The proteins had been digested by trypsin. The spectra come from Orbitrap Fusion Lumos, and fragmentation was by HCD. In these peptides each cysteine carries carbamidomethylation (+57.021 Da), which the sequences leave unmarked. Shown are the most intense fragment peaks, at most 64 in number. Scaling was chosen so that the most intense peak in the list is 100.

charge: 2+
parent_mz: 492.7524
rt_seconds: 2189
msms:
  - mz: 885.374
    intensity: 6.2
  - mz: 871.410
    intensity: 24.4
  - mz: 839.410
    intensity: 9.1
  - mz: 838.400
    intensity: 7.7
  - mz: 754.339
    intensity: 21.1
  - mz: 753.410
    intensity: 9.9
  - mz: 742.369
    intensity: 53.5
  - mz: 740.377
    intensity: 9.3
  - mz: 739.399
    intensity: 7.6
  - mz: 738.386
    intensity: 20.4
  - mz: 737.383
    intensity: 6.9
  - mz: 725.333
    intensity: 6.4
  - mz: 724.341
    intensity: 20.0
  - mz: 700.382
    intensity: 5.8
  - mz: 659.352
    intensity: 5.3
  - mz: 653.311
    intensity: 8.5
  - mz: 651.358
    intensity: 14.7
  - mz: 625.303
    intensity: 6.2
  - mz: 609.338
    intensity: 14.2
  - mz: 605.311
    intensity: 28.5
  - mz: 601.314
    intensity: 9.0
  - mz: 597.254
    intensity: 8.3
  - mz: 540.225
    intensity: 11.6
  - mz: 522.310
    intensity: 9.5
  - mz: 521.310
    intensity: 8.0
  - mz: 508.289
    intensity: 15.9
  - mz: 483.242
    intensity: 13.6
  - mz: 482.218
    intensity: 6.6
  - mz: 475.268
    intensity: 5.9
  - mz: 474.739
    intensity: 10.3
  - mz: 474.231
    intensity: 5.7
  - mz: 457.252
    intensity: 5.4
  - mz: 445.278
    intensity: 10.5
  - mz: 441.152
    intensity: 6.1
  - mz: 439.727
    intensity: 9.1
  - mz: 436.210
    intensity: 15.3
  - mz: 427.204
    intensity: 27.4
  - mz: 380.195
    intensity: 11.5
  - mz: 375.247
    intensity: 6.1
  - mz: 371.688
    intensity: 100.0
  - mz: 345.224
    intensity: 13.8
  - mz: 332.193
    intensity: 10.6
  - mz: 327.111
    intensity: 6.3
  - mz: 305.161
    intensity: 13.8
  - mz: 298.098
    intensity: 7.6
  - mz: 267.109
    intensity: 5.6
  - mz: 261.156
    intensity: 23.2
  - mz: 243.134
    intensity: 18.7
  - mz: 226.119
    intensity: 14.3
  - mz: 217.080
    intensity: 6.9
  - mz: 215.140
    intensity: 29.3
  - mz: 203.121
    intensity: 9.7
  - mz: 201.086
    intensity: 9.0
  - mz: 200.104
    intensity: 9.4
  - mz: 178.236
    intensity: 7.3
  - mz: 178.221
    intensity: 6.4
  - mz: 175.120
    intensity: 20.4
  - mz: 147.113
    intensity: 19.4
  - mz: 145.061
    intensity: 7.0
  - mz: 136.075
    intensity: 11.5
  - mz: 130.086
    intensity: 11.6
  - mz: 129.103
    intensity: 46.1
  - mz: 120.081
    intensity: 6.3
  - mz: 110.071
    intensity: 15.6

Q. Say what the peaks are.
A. y1 +K at 147.113 | y2 +N at 261.156 | y3 +A at 332.193 | y4 +L at 445.278 | y5 +C at 605.311 | y6 +H at 742.369 | y6²⁺ at 371.688 | y7 +E at 871.410 | y7²⁺ at 436.210 | b2 +IE at 243.134 | b3 +H at 380.195 | b4 +C at 540.225 | b5 +L at 653.311 | b6 +A at 724.341 | y1-H2O at 129.103 | y1-NH3 at 130.086 | y7-H2O²⁺ at 427.204 | a2 at 215.140 | internal EH at 267.109 | internal HC at 298.098 | internal HCLA at 482.218 | imm H at 110.071

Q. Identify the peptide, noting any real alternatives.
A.
1. IEHCLANK [0.99]